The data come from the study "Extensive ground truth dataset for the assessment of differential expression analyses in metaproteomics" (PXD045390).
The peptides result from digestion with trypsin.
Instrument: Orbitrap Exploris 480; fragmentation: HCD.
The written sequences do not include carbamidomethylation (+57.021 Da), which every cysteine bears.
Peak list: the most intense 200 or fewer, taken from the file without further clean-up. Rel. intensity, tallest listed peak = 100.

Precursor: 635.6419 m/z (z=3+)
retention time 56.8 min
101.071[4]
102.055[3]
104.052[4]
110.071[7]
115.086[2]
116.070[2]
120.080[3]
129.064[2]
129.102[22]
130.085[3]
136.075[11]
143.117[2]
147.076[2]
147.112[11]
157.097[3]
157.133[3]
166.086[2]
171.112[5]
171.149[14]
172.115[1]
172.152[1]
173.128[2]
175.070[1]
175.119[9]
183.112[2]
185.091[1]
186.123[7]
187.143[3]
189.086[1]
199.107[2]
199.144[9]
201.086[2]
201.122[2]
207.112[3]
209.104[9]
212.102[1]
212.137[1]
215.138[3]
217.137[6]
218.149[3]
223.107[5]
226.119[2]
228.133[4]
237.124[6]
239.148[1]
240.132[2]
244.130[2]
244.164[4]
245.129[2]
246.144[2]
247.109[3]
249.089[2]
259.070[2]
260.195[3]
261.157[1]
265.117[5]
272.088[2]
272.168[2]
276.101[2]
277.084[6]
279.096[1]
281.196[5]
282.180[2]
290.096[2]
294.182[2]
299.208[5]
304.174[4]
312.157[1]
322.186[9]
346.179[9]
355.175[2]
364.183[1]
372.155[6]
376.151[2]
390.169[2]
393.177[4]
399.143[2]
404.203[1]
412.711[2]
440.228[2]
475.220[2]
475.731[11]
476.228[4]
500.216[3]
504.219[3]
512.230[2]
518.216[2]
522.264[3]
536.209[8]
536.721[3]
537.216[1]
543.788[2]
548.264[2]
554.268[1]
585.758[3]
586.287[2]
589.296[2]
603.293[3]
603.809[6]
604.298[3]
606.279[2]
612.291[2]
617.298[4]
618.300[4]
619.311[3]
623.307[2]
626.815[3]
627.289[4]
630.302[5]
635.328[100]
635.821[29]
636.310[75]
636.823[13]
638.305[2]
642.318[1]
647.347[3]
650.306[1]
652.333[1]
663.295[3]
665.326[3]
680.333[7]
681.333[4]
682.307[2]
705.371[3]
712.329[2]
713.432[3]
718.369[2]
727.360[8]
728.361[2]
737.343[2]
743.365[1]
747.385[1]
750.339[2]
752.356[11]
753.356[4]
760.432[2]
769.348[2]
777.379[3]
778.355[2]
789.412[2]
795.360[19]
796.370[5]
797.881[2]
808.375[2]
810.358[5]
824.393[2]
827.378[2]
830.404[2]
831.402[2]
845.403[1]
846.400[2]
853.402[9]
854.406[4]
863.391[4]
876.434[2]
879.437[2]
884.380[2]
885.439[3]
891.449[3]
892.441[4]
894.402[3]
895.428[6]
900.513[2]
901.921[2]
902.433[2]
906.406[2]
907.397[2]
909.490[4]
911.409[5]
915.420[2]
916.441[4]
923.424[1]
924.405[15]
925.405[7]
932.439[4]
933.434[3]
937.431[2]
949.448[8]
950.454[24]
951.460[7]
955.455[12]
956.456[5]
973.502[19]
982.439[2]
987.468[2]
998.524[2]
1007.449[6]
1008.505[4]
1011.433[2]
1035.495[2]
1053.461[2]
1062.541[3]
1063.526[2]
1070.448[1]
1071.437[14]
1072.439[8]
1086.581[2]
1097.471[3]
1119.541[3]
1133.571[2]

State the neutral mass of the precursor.
Neutral mass = 3 × (m/z − 1.00728) = 1903.904 Da.

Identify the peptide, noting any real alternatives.
VGTEKDPPMPTSETYPR (prob. 0.99)

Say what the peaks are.
175.119: y1 +R; 272.168: y2 +P; 665.326: y5 +ETY; 752.356: y6 +S; 853.402: y7 +T; 950.454: y8 +P; 475.731: y8^2; 638.305: y11^2 +PPM; 824.393: y14^2 +EKD; 157.097: b2 +VG; 630.302: b6; 727.360: b7 +P; 364.183: b7^2; 412.711: b8^2 +P; 955.455: b9 +M; 932.439: y8-H2O; 240.132: b3-H2O; 612.291: b6-H2O; 355.175: b7-H2O^2; 808.375: b15-H2O^2; 129.102: a2; 102.055: immonium E; 104.052: immonium M; 136.075: immonium Y; 476.228: y8^2 M+1; 728.361: b7 M+1; 753.356: y6 M+1; 854.406: y7 M+1; 951.460: y8 M+1; 956.456: b9 M+1

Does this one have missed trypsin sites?
Missed cleavage count: 1; located after K5.